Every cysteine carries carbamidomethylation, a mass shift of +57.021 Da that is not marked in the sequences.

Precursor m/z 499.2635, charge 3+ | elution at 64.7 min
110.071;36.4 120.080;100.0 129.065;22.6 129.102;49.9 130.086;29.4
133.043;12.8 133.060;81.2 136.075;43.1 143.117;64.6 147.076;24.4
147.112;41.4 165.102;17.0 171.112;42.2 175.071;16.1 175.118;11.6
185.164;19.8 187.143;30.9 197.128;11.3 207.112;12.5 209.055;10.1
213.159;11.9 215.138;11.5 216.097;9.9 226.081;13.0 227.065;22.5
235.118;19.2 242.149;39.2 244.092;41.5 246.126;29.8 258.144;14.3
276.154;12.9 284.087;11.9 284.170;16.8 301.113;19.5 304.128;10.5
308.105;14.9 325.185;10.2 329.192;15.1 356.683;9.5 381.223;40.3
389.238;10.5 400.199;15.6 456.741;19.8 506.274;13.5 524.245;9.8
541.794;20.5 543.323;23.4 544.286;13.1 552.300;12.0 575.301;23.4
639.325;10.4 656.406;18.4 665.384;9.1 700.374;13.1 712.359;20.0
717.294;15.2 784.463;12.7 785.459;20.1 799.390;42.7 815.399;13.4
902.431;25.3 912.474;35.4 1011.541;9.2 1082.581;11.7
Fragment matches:
| m/z | ion |
|---|---|
| 147.112 | y1 |
| 276.154 | y2 |
| 389.238 | y3 |
| 575.301 | y5 |
| 712.359 | y6 |
| 356.683 | y6++ |
| 799.390 | y7 |
| 400.199 | y7++ |
| 912.474 | y8 |
| 456.741 | y8++ |
| 1011.541 | y9 |
| 506.274 | y9++ |
| 1082.581 | y10 |
| 541.794 | y10++ |
| 244.092 | b2 |
| 301.113 | b3 |
| 129.102 | y1-H2O |
| 130.086 | y1-NH3 |
| 258.144 | y2-H2O |
| 226.081 | b2-H2O |
| 227.065 | b2-NH3 |
| 284.087 | b3-NH3 |
| 216.097 | a2 |
| 242.149 | internal GIA |
| 110.071 | imm(H) |
Putative peptide: DQGIAVLSHGELEK, 0.99
Modified residues: none; Calculated monoisotopic mass: 1494.7678 Da; Precursor error: +0.6 ppm; Explained intensity: 39%; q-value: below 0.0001; Protein match: Myosin-9 (MYH9, A0A671YFK1); Residues: 201-214; Organism: Sparus aurata

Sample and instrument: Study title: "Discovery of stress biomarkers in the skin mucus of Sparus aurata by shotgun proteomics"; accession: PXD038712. This sample is of Sparus aurata origin. Conditions of this sample: material: skin mucus; treatment: hypoxia. Digestion of the proteins employed trypsin. Acquisition instrument: Q Exactive.